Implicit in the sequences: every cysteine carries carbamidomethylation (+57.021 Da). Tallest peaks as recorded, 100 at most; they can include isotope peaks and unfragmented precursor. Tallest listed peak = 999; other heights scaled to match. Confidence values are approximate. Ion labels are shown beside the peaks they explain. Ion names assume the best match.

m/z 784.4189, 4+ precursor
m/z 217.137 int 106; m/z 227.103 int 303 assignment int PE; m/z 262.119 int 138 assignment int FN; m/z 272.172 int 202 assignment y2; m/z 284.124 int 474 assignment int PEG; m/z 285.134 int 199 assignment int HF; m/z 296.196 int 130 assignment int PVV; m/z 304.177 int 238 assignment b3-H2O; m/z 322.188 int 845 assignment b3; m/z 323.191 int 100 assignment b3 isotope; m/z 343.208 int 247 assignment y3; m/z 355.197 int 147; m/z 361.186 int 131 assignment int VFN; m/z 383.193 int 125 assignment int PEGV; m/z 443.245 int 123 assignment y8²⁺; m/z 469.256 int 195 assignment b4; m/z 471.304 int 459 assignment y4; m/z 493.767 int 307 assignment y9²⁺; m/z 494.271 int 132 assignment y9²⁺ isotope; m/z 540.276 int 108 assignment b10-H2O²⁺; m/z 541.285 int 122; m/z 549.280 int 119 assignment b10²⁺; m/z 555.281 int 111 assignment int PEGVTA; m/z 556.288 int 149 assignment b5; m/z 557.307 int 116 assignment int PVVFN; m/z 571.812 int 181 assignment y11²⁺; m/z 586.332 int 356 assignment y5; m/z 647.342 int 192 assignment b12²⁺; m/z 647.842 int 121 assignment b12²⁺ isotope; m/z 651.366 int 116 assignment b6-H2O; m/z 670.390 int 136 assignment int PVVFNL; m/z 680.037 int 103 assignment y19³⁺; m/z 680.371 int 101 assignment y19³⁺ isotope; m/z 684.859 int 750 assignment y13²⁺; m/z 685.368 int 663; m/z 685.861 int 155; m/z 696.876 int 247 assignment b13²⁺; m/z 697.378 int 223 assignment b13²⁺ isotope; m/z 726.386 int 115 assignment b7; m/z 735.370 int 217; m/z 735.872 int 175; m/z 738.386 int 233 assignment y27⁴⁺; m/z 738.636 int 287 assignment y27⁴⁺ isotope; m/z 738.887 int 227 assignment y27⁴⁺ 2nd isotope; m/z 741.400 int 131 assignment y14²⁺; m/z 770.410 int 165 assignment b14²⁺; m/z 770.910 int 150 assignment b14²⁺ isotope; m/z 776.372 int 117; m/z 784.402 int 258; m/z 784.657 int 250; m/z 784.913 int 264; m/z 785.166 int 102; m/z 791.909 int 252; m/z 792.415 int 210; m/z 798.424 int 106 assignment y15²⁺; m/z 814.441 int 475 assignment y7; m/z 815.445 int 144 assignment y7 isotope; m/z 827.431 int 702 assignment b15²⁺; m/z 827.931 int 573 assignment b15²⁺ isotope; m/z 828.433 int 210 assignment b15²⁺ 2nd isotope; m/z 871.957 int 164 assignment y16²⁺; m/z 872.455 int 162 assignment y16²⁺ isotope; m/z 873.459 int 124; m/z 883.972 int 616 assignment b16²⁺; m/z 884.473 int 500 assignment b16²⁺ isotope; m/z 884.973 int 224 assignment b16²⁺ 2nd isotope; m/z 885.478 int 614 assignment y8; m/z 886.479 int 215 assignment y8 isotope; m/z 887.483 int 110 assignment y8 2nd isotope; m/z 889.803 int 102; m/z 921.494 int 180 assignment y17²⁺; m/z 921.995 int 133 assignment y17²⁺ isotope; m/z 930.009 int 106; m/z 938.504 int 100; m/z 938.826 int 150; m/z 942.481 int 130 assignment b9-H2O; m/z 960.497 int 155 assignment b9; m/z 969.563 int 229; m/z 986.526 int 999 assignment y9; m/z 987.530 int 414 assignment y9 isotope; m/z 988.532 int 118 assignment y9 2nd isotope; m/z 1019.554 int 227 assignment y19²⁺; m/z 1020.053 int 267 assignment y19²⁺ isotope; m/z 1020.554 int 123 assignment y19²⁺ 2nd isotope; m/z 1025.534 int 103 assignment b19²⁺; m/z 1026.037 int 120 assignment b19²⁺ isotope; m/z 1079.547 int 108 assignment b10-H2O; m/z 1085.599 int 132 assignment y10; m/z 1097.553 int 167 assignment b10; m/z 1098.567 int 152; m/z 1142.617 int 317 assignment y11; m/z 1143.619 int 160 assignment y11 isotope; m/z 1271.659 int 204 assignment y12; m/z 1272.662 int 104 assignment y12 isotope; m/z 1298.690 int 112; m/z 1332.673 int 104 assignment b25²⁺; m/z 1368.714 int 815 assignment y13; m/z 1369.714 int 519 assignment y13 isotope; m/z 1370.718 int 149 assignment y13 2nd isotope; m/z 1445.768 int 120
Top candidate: AIHFSLGFSHPVVFNLPEGVTAEVDKAPR
Estimated confidence: firm
PTMs: none
Molecular formula: C145H220N38O40
Theoretical neutral mass: 3133.6349 Da
Precursor error: +3.7 ppm
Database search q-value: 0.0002
Observed mass: 3133.646 Da

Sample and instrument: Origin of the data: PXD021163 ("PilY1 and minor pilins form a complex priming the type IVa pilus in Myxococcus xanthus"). The sample was prepared from Myxococcus xanthus DK 1622. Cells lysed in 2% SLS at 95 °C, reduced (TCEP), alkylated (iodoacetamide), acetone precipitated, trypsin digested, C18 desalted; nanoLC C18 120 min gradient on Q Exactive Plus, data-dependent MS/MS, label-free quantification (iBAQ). Recorded for this sample: strain: DK1622 derivative. The digesting enzyme was trypsin.